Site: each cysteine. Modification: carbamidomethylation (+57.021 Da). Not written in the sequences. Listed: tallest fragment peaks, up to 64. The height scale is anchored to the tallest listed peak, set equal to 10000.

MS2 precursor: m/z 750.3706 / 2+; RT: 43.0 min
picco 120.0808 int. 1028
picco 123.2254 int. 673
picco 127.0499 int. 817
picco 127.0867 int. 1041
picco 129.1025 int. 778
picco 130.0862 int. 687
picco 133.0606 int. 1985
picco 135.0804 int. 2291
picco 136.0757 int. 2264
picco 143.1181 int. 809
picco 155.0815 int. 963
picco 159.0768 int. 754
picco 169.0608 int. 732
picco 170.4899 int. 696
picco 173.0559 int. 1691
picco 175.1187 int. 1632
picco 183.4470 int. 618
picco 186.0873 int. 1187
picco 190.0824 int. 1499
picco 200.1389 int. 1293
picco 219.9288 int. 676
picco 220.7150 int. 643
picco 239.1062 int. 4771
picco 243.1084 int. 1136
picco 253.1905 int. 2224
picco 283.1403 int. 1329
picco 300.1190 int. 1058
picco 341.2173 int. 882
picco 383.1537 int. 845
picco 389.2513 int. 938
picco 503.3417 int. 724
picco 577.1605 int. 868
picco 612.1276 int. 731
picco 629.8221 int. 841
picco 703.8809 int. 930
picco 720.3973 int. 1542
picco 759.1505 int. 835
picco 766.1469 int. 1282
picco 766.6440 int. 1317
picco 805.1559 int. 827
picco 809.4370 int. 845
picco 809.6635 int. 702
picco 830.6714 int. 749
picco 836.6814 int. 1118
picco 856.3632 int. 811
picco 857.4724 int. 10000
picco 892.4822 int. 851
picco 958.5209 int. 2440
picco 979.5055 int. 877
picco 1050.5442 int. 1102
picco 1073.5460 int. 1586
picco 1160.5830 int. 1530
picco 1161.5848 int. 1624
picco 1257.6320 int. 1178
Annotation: 175.1187 is y1 | 389.2513 is y3 | 857.4724 is y7 | 958.5209 is y8 | 1073.5460 is y9 | 1160.5830 is y10 | 1257.6320 is y11 | 186.0873 is b2 | 243.1084 is b3 | 169.0608 is b2-NH3 | 300.1190 is int(PSD) | 1161.5848 is y10 iso1
Peptide: ANGPSDTPEEILTR
P(correct): 99%
Close rivals: nothing close
Modifications: none; Precursor mass error: +0.2 ppm; Intensity explained: 34%; Cleavages seen: 8 of 13; Protein match: Ribosomal protein S6 kinase alpha-1 (RPS6KA1, Q15418); Location: 615-628; Precursor neutral mass: 1498.727 Da; Residues whose order the peaks leave open: A1-N2, P8-I11, L12-T13

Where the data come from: Biological source: Homo sapiens. Sample details: strain: SMS-CTR; material: rhabdomyosarcoma cell line; genotype: HRAS Q61K mutant; extract: multiplexed kinase inhibitor bead enrichment. Proteins were cut into peptides with trypsin. MS instrument: Q Exactive HF | fragmentation: HCD.